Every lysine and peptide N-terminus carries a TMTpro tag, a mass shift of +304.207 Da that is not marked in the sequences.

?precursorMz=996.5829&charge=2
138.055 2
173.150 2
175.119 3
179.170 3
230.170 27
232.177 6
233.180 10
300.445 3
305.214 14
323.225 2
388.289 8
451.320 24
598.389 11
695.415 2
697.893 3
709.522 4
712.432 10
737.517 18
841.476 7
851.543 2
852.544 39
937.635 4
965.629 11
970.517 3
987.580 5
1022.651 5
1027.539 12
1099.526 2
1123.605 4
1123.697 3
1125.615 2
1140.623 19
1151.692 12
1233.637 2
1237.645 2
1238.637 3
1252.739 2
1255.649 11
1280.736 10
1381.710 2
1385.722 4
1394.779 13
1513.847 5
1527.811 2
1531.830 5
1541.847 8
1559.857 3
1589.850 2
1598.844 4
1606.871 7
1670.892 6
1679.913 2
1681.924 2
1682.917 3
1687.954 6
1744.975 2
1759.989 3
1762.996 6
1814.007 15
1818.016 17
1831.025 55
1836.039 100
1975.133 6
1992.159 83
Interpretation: KDLGEENFK
Probability correct: 99%
Other contenders: none
Mods: only the fixed ones; Molecular formula: C71[13C]21H149N15[15N]6O26; Precursor error: +0.2 ppm; Intensity explained: 51%; Precursor neutral mass: 1991.151 Da; Cleavage: one end was not made by the enzyme
Fragment matches:
305.214  tag ion
451.320  y1
598.389  y2
697.893  b7++
709.522  a1
712.432  y3
737.517  b1
841.476  y4
852.544  b2
937.635  a3
965.629  b3
970.517  y5
987.580  precursor-H2O++
1022.651  b4
1027.539  y6
1123.605  y7-NH3
1123.697  a5
1140.623  y7
1151.692  b5
1237.645  y8-H2O
1252.739  a6
1255.649  y8
1280.736  b6
1394.779  b7
1513.847  a8
1541.847  b8
1992.159  precursor

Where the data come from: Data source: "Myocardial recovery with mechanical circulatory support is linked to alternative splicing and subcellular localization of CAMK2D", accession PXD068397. Sample species: Homo sapiens. Proteolysis: trypsin. Measured on Q Exactive HF-X. The software merged each recognised isotope cluster into one peak at charge 1.